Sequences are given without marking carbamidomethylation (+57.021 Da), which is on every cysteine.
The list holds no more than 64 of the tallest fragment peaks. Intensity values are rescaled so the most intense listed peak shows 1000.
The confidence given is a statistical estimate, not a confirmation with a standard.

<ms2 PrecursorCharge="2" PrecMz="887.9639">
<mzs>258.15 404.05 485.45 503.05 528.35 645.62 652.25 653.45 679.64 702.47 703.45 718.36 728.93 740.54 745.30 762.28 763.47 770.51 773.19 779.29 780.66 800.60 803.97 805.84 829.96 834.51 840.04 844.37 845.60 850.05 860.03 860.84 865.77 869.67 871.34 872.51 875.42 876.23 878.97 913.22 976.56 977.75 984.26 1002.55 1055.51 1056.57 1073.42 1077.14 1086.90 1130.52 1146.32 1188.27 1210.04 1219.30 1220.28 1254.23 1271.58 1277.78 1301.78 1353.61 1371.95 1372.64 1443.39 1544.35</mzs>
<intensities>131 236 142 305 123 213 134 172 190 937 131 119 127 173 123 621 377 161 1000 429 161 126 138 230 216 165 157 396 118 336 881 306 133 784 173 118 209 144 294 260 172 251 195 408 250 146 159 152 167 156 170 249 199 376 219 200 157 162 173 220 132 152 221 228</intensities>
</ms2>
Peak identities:
- y_4, 404.05
- y_5, 503.05
- y_8 or b_6, 702.47
- y_9, 773.19
- y_10, 844.37
- b_8, 860.03
- b_8 13C, 860.84
- parent-H2O++, 878.97
- b_9-H2O, 913.22
- b_10-H2O, 984.26
- b_10, 1002.55
- b_11-H2O or y_13-H2O, 1055.51
- y_13 or b_11, 1073.42
- b_12, 1130.52
- y_14, 1188.27
- y_15, 1301.78
- b_15-H2O, 1353.61
First choice: SIWSIN(deam)SAAAAGAAVATGR, probability 65%

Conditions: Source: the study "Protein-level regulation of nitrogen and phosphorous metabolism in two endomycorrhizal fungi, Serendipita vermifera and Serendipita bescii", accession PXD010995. Organism(s): Serendipita vermifera MAFF 305830. Sample details: method: 2D LC-MS/MS, LTQ Orbitrap. Enzymatic digestion was performed using trypsin. Fragment tolerance: 0.5 m/z.